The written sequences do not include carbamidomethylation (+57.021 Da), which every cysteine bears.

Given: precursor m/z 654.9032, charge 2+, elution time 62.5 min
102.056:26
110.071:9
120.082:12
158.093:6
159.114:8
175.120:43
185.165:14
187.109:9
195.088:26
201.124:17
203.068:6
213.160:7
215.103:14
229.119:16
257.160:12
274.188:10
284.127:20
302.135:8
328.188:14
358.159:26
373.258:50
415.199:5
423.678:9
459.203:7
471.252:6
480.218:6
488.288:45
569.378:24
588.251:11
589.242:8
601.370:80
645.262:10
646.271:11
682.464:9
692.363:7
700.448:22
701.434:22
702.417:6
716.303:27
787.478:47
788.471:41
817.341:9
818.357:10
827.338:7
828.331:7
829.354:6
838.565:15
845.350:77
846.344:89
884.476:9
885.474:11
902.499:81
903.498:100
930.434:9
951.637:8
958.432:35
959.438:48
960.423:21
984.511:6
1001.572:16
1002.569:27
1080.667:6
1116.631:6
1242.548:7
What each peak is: 175.120 = y1, 274.188 = y2, 373.258 = y3, 569.378 = y5, 682.464 = y6, 838.565 = y7, 951.637 = y8, 1080.667 = y9, 229.119 = b2, 358.159 = b3, 471.252 = b4, 158.093 = y1-NH3, 257.160 = y2-NH3, 201.124 = a2, 102.056 = immonium E
Peptide call: DLEIK(fo)IPVVVR (prob. 0.90)
Modifications: formylation on K5 | Molecular formula: C60H105N15O17 | Theoretical neutral mass: 1307.7813 Da | Precursor mass error: +8.1 ppm | Explained intensity: 20% | Backbone bonds with an ion: 8 of 10 | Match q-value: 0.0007 | Protein match: Succinate--CoA ligase [ADP-forming] subunit beta, mitochondrial (SUCLA2, Q9P2R7) | Position in protein: 397-407 | Observed mass: 1307.792 Da | Residues the ladder does not order: D1-L2, P7-V8

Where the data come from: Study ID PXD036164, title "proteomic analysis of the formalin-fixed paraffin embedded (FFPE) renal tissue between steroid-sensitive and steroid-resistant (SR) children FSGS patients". Sampled organism(s): Homo sapiens. Conditions of this sample: material: kidney biopsy, formalin-fixed paraffin-embedded; clinical group: focal segmental glomerulosclerosis (children). The proteins underwent trypsin digestion. Instrument: Q Exactive HF, HCD.